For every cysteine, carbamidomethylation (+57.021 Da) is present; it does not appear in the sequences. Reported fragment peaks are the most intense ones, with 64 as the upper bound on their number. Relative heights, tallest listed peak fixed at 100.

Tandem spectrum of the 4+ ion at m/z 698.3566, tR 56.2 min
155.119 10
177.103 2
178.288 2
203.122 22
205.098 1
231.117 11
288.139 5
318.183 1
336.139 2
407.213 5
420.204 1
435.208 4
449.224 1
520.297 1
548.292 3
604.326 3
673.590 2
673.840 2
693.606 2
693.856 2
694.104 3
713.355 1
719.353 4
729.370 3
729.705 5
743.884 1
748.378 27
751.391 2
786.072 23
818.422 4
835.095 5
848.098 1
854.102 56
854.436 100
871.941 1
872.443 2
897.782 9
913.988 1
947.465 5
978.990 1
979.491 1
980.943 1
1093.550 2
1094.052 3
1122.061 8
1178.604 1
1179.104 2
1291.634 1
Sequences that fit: no confident match

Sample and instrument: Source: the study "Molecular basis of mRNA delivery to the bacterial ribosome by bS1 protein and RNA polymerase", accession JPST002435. Material from Escherichia coli was analysed. Protein cleavage by trypsin. Data were collected with HCD fragmentation on Orbitrap Fusion Lumos.